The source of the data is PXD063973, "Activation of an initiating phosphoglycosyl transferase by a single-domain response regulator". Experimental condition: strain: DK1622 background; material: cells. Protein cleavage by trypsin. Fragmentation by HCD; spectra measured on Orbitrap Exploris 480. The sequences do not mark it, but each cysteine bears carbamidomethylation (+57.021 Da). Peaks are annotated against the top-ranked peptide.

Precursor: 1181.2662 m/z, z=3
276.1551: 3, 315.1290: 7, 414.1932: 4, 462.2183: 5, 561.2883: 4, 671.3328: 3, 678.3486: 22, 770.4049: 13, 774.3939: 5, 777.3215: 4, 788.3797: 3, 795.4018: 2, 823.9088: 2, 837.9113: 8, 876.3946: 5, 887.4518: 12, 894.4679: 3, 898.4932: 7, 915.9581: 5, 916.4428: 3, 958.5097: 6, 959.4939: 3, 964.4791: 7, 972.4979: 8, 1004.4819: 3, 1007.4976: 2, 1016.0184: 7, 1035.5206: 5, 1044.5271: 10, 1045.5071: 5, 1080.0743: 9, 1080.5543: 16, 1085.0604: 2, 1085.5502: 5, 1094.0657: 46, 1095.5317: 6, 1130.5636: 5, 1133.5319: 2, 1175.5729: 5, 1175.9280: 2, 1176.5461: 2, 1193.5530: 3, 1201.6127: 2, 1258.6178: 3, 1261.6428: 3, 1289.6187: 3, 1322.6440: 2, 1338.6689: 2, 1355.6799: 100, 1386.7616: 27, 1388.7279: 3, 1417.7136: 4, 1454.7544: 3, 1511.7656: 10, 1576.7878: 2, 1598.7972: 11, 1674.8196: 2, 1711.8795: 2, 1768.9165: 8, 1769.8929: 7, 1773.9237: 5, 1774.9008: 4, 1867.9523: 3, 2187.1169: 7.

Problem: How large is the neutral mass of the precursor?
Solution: 3540.777 Da [(m/z − 1.00728) × 3].

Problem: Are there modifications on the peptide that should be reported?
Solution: No, there is none to report.

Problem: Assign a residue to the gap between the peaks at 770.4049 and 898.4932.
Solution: The interval measures 128.0883 and matches lysine (K), residue mass 128.0950.

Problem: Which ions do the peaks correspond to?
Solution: 276.1551 = y2 | 462.2183 = y4 | 561.2883 = y5 | 774.3939 = y7 | 958.5097 = y9 | 1130.5636 = y11 | 1201.6127 = y12 | 1258.6178 = y13 | 1355.6799 = y14 | 678.3486 = y14^2 | 1454.7544 = y15 | 1511.7656 = y16 | 1598.7972 = y17 | 1711.8795 = y18 | 1768.9165 = y19 | 1867.9523 = y20 | 1322.6440 = y27^2 | 315.1290 = b3 | 414.1932 = b4 | 671.3328 = b6 | 770.4049 = b7 | 898.4932 = b8 | 788.3797 = b14^2 | 1674.8196 = b15 | 837.9113 = b15^2 | 887.4518 = b16^2 | 915.9581 = b17^2 | 972.4979 = b18^2 | 1016.0184 = b19^2 | 1044.5271 = b20^2 | 2187.1169 = b21 | 1094.0657 = b21^2 | 1338.6689 = y14-17 | 1007.4976 = b19-17^2 | 1035.5206 = b20-18^2 | 1085.0604 = b21-18^2 | 1085.5502 = b21-17^2 | 1175.5729 = precursor-17^3

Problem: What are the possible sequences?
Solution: GEQVKEVKPGYCAEVVGLSGVPGAGDAINVVADEK, firm, 99%

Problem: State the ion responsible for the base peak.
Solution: Peak m/z 1355.6799 -> y14: the last 14 residues (PGAGDAINVVADEK), charge 1+.

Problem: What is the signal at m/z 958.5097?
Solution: The m/z 958.5097 peak is y9, meaning the last 9 residues (AINVVADEK), charge 1+.